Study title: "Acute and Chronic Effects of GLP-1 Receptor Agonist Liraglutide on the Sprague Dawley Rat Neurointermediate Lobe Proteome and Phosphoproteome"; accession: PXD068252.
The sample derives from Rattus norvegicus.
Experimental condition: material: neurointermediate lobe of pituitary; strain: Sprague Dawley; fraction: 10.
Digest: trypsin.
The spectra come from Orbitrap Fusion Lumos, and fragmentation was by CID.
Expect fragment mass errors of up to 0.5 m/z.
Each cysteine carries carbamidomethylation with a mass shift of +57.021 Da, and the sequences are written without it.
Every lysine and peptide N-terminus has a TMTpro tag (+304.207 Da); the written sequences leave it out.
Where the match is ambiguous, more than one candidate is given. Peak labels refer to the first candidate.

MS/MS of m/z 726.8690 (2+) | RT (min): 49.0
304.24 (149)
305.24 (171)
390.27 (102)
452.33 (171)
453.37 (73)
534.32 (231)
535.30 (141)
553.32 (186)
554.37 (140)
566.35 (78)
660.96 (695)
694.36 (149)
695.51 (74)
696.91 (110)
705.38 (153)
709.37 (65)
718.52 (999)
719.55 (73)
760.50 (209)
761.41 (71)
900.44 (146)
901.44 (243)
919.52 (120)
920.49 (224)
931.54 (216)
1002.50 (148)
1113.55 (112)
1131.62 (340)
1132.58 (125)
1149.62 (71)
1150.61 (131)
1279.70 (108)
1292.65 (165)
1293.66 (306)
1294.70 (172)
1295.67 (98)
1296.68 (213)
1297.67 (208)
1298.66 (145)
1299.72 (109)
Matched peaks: b8-H2O (1131.62), b6-H2O (901.44), y4 (534.32), b2 (553.32), b1 (452.33), y2 (304.24), b7-H2O (1002.50), y8 (900.44), b8-H2O+i (1132.58), b6 (919.52), b8 (1149.62)
Candidate peptides:
  FTPGPDTEER (prob. 0.90)
Modifications: only the fixed ones
Formula: C57[13C]7H98N14[15N]2O22
Calculated monoisotopic mass: 1451.7217 Da
Bond coverage: 4 of 9
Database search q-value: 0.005
Measured neutral mass: 1451.723 Da
Order not shown by the fragments: P3-D6, T7-E8, E9-R10